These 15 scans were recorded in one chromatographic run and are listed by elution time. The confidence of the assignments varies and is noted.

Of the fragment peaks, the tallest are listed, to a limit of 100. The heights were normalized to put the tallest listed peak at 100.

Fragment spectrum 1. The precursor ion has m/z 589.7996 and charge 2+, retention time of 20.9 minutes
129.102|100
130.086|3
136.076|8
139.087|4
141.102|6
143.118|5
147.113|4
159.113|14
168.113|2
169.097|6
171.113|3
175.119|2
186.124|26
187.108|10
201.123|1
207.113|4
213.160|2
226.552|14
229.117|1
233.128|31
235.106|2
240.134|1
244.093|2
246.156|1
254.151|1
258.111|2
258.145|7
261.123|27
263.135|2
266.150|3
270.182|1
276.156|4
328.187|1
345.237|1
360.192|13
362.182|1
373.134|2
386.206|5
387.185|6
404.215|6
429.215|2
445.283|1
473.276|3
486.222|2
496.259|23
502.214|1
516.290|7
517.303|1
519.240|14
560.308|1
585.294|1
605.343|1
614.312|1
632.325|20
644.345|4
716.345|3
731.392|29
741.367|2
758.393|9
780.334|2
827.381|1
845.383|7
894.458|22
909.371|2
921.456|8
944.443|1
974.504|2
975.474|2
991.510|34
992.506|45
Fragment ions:
ion	m/z
imm Y	136.076
a2	159.113
b2-H2O	169.097
y1	175.119
b2	187.108
b3-H2O	240.134
y2	246.156
b3	258.145
y5	516.290
y6	644.345
y7-NH3	741.367
y7	758.393
y8	921.456
y9-NH3	975.474
Best candidate: SVAYNQGNVAR (98%)
Theoretical neutral mass: 1177.5840 Da
Precursor neutral mass: 1177.585 Da

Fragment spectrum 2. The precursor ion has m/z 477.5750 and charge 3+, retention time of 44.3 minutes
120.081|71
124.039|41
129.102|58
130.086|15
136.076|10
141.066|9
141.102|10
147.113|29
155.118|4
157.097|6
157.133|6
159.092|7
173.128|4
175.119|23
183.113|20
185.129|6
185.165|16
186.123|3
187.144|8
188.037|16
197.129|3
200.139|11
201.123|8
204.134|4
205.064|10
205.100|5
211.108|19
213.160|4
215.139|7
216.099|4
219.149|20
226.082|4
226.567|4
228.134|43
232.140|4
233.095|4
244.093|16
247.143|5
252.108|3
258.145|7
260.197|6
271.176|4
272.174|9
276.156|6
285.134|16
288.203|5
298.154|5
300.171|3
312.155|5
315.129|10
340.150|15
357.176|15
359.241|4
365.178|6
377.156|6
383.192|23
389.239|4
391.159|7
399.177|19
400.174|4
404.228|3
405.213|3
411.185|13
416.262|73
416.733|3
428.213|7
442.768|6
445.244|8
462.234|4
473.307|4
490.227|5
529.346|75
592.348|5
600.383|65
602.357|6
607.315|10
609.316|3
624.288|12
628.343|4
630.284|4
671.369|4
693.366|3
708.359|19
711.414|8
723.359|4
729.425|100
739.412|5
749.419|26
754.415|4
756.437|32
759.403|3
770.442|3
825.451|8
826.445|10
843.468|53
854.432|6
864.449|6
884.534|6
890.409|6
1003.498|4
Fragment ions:
ion	m/z
imm F	120.081
y1-H2O	129.102
y1-NH3	130.086
y1	147.113
y2-H2O	258.145
y2	276.156
b2	285.134
y3	389.239
b3	399.177
y5	607.315
b6	624.288
y6	708.359
b7	723.359
y8	864.449
Best candidate: FHNPAGVTMSLEK (98%)
Theoretical neutral mass: 1429.7024 Da
Precursor neutral mass: 1429.703 Da

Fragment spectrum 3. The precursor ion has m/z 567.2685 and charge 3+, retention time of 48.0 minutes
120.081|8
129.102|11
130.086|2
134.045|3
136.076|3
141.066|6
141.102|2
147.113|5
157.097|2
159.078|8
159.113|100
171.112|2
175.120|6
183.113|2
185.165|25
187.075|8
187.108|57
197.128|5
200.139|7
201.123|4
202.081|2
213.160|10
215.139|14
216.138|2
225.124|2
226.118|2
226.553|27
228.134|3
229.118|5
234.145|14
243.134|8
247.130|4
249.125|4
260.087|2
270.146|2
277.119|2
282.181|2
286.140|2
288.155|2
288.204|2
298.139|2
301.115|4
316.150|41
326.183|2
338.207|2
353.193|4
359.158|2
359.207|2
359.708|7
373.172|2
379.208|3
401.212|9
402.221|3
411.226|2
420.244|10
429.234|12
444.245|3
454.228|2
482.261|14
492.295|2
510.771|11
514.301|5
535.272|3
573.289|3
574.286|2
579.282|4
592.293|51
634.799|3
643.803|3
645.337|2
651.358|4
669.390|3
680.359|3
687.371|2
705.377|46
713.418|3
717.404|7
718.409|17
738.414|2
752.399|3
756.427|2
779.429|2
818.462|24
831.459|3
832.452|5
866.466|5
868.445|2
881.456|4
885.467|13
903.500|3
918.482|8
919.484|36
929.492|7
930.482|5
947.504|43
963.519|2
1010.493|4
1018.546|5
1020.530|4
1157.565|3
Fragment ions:
ion	m/z
imm F	120.081
a2	159.078
y1	175.120
b2	187.075
b3	301.115
y5 2+	326.183
y3	401.212
y4	514.301
y9 2+	579.282
y10-H2O 2+	634.799
y10 2+	643.803
y5	651.358
y6	752.399
y7	881.456
y8	1010.493
y9	1157.565
Best candidate: GENIEFEETHLPER (90%)
Theoretical neutral mass: 1698.7849 Da
Precursor neutral mass: 1698.784 Da

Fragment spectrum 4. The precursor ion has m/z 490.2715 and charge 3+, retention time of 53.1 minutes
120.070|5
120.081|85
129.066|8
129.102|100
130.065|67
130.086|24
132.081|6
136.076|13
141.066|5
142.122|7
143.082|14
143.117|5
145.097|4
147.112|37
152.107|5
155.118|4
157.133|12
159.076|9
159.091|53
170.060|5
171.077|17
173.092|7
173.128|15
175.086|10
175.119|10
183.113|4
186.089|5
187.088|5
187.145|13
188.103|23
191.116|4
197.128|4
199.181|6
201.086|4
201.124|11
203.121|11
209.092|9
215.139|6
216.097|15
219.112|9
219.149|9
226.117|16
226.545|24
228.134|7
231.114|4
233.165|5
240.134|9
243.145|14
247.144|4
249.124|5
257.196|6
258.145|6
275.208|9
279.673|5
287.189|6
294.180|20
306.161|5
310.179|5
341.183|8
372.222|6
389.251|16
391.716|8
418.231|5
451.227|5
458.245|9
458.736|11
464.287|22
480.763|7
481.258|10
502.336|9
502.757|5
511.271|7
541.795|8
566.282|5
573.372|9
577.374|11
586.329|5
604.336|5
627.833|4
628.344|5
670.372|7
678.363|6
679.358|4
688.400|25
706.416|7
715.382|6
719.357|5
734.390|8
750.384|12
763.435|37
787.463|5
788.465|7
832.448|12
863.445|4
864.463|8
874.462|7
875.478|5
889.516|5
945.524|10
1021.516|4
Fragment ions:
ion	m/z
y1-H2O	129.102
y1-NH3	130.086
y1	147.112
a2	187.145
b2-H2O	197.128
b2	215.139
y2-H2O	258.145
b6-H2O 2+	310.179
y9 2+	541.795
y5	604.336
y11 2+	627.833
y12 2+	678.363
y6	719.357
y7	832.448
y8	945.524
Best candidate: LTATHLLDEAKEK (90%)
Theoretical neutral mass: 1467.7933 Da
Precursor neutral mass: 1467.793 Da

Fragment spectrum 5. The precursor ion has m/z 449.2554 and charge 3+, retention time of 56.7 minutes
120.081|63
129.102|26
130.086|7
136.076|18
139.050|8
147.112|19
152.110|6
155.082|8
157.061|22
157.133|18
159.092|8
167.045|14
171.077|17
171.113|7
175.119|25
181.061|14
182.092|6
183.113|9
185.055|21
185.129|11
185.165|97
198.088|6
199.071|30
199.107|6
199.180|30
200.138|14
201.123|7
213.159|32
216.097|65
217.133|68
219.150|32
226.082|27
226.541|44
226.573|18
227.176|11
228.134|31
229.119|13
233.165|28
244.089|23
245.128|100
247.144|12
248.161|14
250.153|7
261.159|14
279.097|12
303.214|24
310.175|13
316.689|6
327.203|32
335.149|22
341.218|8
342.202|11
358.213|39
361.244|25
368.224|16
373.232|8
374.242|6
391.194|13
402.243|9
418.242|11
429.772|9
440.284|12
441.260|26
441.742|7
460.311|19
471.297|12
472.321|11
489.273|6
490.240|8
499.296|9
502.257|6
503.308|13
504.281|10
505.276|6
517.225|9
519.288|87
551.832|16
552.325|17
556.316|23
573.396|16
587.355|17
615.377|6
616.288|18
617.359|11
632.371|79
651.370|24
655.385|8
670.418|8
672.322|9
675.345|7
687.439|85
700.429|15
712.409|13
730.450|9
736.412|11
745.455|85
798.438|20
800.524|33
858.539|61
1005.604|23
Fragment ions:
ion	m/z
imm F	120.081
y1-H2O	129.102
y1-NH3	130.086
y1	147.112
y2 2+	152.110
a2	216.097
b2-H2O	226.082
y2	303.214
y5 2+	316.689
internal PFI	358.213
y9 3+	368.224
y6 2+	373.232
internal FIL	374.242
y3	418.242
y7 2+	429.772
internal PFIL	471.297
y4-NH3	502.257
y8 2+	503.308
y4	519.288
y9 2+	551.832
y5	632.371
y6	745.455
y7	858.539
y8	1005.604
Best candidate: NEPFILITDRK (99%)
Theoretical neutral mass: 1344.7402 Da
Precursor neutral mass: 1344.744 Da

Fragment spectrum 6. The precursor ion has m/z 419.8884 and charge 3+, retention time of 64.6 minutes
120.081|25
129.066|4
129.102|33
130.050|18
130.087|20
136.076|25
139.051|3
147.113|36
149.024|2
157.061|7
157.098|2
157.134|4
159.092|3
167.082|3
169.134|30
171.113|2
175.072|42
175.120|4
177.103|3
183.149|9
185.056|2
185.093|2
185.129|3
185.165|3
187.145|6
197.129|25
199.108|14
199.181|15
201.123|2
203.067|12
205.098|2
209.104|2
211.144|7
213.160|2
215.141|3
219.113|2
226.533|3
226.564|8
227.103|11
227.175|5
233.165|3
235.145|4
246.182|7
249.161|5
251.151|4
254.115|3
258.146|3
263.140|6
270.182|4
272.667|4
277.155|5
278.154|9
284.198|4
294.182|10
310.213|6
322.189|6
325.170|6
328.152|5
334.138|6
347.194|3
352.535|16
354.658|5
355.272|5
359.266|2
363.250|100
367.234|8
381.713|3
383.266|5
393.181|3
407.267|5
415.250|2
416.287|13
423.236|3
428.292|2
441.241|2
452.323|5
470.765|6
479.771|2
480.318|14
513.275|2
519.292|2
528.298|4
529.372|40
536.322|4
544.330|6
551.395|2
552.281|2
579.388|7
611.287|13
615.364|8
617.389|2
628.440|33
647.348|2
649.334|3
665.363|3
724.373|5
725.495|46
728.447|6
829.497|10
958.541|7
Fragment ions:
ion	m/z
imm F	120.081
y1-H2O	129.102
y1-NH3	130.087
y1	147.113
a2	175.072
b2-H2O	185.056
b2	203.067
y4 2+	272.667
y2-NH3	277.155
y2	294.182
internal LAH	322.189
internal PET	328.152
y9 3+	352.535
y3	407.267
y7 2+	415.250
internal TLAH	423.236
y8-H2O 2+	470.765
y8 2+	479.771
y9-H2O 2+	519.292
y9 2+	528.298
y4	544.330
y5	615.364
internal PETLAH	649.334
y6	728.447
y7	829.497
y8	958.541
Best candidate: DSPETLAHLFK (99%)
Theoretical neutral mass: 1256.6401 Da
Precursor neutral mass: 1256.643 Da

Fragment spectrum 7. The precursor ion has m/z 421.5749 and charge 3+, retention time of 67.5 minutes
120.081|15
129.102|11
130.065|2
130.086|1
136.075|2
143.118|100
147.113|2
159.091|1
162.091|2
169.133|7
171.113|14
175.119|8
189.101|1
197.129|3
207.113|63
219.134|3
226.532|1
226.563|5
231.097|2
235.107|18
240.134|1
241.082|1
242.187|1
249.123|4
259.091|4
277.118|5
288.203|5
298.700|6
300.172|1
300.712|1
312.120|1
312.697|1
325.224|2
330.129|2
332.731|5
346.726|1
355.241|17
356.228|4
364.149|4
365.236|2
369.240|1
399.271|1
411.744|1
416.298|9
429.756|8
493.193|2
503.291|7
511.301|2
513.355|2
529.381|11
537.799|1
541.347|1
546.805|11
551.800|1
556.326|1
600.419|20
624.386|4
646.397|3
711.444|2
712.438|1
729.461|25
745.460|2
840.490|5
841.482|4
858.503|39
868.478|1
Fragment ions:
ion	m/z
imm F	120.081
a2	143.118
b2	171.113
y1	175.119
internal SF-CO	207.113
internal EE-CO	231.097
internal SF	235.107
b3-H2O	240.134
internal EE-H2O	241.082
internal LK	242.187
internal FE-CO	249.123
internal EE	259.091
internal FE	277.118
y2	288.203
y5 2+	300.712
internal EEA-H2O	312.120
internal EEA	330.129
y6-H2O 2+	356.228
internal SFE	364.149
y6 2+	365.236
y3-NH3	399.271
y3	416.298
y7 2+	429.756
internal SFEE	493.193
y8 2+	503.291
y4	529.381
y9-H2O 2+	537.799
y9 2+	546.805
y5	600.419
y6-H2O	711.444
y6-NH3	712.438
y6	729.461
y7-H2O	840.490
y7-NH3	841.482
y7	858.503
Best candidate: GISFEEALKLR (99%)
Theoretical neutral mass: 1261.7030 Da
Precursor neutral mass: 1261.703 Da

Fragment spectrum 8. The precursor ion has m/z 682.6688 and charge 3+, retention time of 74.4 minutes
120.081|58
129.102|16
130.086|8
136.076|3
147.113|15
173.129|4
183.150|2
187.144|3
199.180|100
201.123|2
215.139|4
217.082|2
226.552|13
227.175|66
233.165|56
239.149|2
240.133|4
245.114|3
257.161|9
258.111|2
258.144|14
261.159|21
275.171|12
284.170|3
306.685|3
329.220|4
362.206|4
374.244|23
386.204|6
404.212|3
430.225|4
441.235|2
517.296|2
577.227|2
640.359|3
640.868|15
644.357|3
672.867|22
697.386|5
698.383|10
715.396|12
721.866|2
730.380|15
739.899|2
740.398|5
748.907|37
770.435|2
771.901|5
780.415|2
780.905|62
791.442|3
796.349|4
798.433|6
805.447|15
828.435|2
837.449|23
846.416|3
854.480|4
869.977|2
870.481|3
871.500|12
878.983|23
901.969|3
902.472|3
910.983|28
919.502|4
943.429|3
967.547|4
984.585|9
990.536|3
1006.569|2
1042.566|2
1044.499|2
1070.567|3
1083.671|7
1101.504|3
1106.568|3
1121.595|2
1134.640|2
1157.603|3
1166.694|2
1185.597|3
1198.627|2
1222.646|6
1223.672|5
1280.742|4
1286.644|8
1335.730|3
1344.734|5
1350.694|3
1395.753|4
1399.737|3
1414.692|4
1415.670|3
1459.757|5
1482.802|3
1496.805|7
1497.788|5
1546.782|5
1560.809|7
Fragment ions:
ion	m/z
imm F	120.081
y1-H2O	129.102
y1-NH3	130.086
imm Y	136.076
y1	147.113
y2	284.170
b3	430.225
b5	640.359
b6	697.386
a7	770.435
b7-H2O	780.415
y6	796.349
b7	798.433
y7	943.429
y8	1044.499
y9	1101.504
Best candidate: RLC(cam)PIGTFGTFDSYFHK (90%)
Theoretical neutral mass: 2044.9829 Da
Precursor neutral mass: 2044.985 Da

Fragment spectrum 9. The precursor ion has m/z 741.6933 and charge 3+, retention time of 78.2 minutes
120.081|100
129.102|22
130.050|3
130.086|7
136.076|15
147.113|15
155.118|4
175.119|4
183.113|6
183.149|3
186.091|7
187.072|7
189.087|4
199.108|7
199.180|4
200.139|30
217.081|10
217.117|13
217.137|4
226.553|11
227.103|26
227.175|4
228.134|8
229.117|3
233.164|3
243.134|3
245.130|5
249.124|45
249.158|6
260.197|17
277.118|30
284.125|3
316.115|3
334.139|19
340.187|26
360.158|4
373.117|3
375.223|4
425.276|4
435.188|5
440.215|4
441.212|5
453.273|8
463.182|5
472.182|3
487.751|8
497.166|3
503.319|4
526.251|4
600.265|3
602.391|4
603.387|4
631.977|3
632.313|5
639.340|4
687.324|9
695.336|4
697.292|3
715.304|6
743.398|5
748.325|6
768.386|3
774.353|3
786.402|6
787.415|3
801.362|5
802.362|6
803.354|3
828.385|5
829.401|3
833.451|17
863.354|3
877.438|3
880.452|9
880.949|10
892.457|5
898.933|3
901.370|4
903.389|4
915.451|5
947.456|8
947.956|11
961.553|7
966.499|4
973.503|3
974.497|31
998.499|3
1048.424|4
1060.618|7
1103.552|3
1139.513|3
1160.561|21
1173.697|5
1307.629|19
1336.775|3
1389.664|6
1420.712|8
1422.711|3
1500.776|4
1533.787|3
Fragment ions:
ion	m/z
imm F	120.081
y1-H2O	129.102
y1-NH3	130.086
y1	147.113
internal EG	187.072
internal EP-CO	199.108
internal LL-CO	199.180
internal EP	227.103
internal LL	227.175
internal DI	229.117
internal EL	243.134
a2	249.124
y2	260.197
b2	277.118
internal GEP	284.125
internal EGE	316.115
b3	334.139
internal PEL	340.187
internal PC(cam)D	373.117
y3	375.223
a4	435.188
internal PELL	453.273
b4	463.182
internal PC(cam)DV	472.182
y8 2+	487.751
y4	503.319
y5	602.391
internal PC(cam)DVKD	715.304
b7	802.362
y7	877.438
y15 2+	880.452
y15 2+ isotope	880.949
b8	915.451
y8	974.497
y10	1160.561
y11	1307.629
y12	1420.712
y13	1533.787
Best candidate: FEGEPELLFGEPC(cam)DVKDIK via the M+1 peak (99%)
Theoretical neutral mass: 2221.0613 Da
Precursor neutral mass: 2222.058 Da (M+1 peak)

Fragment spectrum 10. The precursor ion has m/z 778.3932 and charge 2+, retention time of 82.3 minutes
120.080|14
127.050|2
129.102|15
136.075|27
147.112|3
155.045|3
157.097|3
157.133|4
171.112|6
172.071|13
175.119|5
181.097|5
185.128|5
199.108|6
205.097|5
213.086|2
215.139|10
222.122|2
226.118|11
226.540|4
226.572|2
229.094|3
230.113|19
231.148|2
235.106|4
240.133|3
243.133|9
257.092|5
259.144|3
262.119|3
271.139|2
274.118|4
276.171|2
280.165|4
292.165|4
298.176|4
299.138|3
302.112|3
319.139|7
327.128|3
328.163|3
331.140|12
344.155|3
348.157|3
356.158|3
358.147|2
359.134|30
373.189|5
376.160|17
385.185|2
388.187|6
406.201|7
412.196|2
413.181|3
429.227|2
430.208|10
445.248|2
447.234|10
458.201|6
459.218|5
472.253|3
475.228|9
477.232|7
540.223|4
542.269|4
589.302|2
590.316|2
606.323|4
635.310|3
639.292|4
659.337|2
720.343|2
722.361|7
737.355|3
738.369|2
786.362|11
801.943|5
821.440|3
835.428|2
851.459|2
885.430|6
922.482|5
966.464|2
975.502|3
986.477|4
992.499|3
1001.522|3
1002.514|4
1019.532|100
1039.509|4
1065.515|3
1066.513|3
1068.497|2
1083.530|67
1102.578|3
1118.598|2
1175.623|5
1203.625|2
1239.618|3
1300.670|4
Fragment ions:
ion	m/z
imm Y	136.075
y2-NH3	213.086
a2	215.139
y2	230.113
b2	243.133
y3-NH3	327.128
y3	344.155
b3-H2O	388.187
b4-H2O	459.218
y4	472.253
y8-NH3 2+	475.228
b4	477.232
b5	590.316
y5	635.310
y7	835.428
y8	966.464
Best candidate: EIYALMSLYKNPN (95%)
Theoretical neutral mass: 1554.7752 Da
Precursor neutral mass: 1554.772 Da

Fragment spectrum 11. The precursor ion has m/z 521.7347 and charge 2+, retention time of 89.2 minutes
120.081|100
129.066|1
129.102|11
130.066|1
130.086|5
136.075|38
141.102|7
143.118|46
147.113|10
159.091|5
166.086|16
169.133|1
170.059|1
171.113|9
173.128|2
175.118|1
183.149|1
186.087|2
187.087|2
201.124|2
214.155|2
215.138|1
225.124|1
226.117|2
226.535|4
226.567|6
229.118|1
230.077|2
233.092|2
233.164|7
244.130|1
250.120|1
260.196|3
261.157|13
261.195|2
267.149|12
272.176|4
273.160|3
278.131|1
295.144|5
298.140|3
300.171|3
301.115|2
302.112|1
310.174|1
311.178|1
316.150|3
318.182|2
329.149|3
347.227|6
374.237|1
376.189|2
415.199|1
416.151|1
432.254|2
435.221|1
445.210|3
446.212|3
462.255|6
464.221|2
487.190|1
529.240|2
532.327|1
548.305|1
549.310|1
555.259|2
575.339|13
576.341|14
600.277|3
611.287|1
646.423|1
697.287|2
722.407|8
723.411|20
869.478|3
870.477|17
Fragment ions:
ion	m/z
imm F	120.081
imm Y	136.075
imm W	159.091
y1	166.086
a2	272.176
b2	300.171
internal DNA	301.115
y2	329.149
b3	415.199
internal WDNA	487.190
b4	529.240
b5	600.277
b6-NH3	697.287
Best candidate: LWDNANYF (70%) or something else (30%)
Precursor neutral mass: 1041.455 Da

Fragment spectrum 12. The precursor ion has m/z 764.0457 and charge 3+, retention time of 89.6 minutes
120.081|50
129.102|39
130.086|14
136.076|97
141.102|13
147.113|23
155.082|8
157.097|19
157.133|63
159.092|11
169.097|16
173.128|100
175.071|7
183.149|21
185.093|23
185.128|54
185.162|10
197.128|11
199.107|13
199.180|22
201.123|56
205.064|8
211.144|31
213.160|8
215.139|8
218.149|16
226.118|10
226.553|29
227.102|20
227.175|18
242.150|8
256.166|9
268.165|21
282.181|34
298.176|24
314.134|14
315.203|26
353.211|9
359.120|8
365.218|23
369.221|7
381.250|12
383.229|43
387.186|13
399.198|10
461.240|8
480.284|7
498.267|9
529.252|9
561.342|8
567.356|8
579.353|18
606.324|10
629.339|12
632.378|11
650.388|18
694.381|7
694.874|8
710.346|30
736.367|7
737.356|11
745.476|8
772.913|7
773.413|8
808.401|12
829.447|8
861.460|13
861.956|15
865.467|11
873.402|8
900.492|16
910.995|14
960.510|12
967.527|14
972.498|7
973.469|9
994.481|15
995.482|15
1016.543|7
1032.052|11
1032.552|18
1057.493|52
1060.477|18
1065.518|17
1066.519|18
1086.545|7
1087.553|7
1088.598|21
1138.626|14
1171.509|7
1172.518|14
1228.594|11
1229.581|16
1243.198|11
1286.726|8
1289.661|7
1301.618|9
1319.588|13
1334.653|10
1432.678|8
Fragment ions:
ion	m/z
imm F	120.081
y1-H2O	129.102
y1-NH3	130.086
imm Y	136.076
y1	147.113
a2	173.128
b2	201.123
b4-H2O	383.229
internal LSAD	387.186
y3	399.198
y4	498.267
y9 2+	529.252
y6	710.346
y7	873.402
y9	1057.493
y10	1172.518
y11	1319.588
y12	1432.678
Best candidate: TVLSADVTALFDPSYPDVHDK (99%)
Theoretical neutral mass: 2289.1165 Da
Precursor neutral mass: 2289.115 Da

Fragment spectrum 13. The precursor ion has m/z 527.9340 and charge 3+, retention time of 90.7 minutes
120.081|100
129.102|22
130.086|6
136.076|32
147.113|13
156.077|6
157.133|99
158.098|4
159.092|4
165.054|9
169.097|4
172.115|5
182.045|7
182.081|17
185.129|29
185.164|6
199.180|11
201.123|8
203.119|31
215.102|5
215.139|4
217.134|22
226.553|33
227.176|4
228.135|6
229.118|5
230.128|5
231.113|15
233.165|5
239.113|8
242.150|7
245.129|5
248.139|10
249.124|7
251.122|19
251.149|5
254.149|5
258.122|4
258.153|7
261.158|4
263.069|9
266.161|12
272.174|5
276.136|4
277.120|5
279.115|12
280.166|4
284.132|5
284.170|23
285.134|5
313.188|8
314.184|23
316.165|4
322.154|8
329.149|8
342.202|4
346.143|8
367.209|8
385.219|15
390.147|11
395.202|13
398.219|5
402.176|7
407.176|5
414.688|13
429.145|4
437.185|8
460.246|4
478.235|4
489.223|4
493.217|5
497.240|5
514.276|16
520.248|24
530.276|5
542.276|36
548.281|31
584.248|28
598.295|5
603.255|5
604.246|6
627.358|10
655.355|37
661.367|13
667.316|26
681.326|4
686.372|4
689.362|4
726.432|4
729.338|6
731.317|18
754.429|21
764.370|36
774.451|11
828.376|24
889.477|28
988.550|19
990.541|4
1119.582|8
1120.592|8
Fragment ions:
ion	m/z
imm F	120.081
y2-CH4SO	258.153
y2	322.154
a4	367.209
b4	395.202
internal LHF	398.219
y6 2+	414.688
y3	437.185
a5	514.276
y4-CH4SO	520.248
b5	542.276
y4	584.248
a6	627.358
b6	655.355
y5-CH4SO	667.316
a7	726.432
y5	731.317
b7	754.429
y6-CH4SO	764.370
y6	828.376
Best candidate: SGLHFIVPFFDRM(ox) (99%)
Theoretical neutral mass: 1580.7810 Da
Precursor neutral mass: 1580.780 Da

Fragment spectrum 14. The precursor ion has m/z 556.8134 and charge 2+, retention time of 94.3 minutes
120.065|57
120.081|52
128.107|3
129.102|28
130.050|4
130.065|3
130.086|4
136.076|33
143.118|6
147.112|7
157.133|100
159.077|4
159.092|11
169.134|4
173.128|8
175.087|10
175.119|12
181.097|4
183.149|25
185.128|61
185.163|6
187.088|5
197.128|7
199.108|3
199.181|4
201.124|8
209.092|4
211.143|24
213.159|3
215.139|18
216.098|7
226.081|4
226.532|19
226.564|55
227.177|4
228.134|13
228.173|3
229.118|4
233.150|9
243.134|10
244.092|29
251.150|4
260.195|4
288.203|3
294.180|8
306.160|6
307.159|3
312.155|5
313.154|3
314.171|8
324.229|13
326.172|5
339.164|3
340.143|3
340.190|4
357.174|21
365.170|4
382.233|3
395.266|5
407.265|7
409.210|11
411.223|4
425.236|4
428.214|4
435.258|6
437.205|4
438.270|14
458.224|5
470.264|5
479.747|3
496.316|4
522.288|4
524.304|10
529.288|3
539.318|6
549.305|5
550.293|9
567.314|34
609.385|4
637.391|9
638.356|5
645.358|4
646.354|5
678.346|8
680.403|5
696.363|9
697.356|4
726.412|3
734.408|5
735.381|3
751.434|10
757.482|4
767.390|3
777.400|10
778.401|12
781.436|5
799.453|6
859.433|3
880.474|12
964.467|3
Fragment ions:
ion	m/z
y1	120.065
a2	157.133
b2	185.128
y2-H2O	215.139
y2	233.150
b3	314.171
internal PLL	324.229
internal LNE-H2O	339.164
internal LNE	357.174
b4	411.223
internal PLLN	438.270
y4-H2O	458.224
a5	496.316
b5	524.304
internal PLLNE	567.314
b6	637.391
b7-NH3	734.408
b7	751.434
y7	799.453
b8	880.474
Best candidate: AIEPLLNELT (99%)
Theoretical neutral mass: 1111.6125 Da
Precursor neutral mass: 1111.612 Da

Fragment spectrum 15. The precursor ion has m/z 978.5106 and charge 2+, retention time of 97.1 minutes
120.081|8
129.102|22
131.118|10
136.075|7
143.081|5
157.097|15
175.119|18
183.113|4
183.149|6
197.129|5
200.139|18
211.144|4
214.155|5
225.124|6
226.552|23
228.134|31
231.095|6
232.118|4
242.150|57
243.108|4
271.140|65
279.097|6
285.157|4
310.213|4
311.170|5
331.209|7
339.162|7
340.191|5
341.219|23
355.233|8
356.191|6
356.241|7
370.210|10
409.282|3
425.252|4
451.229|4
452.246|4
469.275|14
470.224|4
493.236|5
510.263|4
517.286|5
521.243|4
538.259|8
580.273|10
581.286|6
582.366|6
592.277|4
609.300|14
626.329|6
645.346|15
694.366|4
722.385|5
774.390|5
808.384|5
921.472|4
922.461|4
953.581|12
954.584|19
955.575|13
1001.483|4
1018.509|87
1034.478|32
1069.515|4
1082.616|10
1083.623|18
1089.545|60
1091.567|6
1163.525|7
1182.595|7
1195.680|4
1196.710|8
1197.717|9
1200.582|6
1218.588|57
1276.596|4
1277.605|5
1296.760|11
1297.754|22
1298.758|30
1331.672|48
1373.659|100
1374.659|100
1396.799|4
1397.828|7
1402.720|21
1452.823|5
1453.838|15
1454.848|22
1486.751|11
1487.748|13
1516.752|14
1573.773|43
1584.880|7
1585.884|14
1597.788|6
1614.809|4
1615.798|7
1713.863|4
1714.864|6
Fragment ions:
ion	m/z
imm F	120.081
y1	175.119
a2	214.155
b2-NH3	225.124
b2	242.150
b3	341.219
internal QVQ	356.191
y3	451.229
b4-NH3	452.246
b4	469.275
y4	580.273
b5	582.366
y6	808.384
y15 2+	921.472
y8	1034.478
y9	1163.525
y10	1276.596
y10 isotope	1277.605
y11	1373.659
y11 isotope	1374.659
y12	1486.751
b13-NH3	1487.748
y13-NH3	1597.788
y13	1614.809
y14	1713.863
y14 isotope	1714.864
Best candidate: LQVQLPIEPELDEFER via the M+1 peak (99%)
Theoretical neutral mass: 1954.0048 Da
Precursor neutral mass: 1955.007 Da (M+1 peak)

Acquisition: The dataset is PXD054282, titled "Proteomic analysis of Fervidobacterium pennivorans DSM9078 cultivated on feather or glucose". The sample material stems from Fervidobacterium pennivorans DSM 9078. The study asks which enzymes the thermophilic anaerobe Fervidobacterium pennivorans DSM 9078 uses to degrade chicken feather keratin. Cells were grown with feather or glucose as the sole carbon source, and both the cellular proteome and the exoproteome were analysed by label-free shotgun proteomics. The digestion used trypsin. Instrument used: Orbitrap Exploris 480.